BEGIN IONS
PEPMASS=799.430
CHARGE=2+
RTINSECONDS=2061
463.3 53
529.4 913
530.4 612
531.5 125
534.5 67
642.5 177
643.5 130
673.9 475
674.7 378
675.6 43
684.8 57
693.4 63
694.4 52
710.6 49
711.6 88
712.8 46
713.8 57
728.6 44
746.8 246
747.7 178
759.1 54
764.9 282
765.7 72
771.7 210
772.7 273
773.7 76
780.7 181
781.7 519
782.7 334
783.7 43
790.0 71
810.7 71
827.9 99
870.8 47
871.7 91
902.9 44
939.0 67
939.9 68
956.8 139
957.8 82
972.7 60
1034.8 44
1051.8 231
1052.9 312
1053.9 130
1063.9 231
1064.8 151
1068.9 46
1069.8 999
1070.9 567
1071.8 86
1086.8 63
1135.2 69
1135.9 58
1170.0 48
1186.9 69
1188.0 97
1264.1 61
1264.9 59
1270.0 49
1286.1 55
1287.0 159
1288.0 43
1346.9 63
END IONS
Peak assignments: 529.4 = y4, 642.5 = y5 +I, 771.7 = y6 +E, 870.8 = y7 +V, 1186.9 = y10 +TNT, 728.6 = b7, 827.9 = b8 +V, 956.8 = b9 +E, 1069.8 = b10 +I, 1068.9 = y9-NH3, 710.6 = b7-H2O, 711.6 = b7-NH3, 810.7 = b8-NH3, 1051.8 = b10-H2O, 957.8 = b9 13C, 1070.9 = b10 13C
Peptide call: NVVVTNTVEIPQER
Confidence: good
Other possibilities: none in contention
Modifications: none
Elemental formula: C68H116N20O24
Calculated mass: 1596.8471 Da
Share of listed intensity explained: 37%
Bonds covered: 5 of 13
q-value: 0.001
From protein: ribose-phosphate diphosphokinase (prs, A0AAE2EI75)
Position in protein: 281-294
Measured neutral mass: 1596.845 Da

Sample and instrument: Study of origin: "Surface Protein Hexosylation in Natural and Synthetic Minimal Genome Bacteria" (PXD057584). Species listed for the study: Mycoplasmoides genitalium G37 and Mycoplasma mycoides subsp. capri str. GM12. Sample conditions: strain: JCVI-Syn3A; material: membrane-enriched cell fraction; genotype: synthetic minimal genome; medium: SP4 medium with 3 mg/mL maltose; time: stationary phase; extract: trypsin/Lys-C digest, C18 cleanup. Proteins were subjected to digestion with trypsin. Spectra from LTQ Orbitrap Velos Pro. Expect fragment mass errors of up to 0.5 m/z.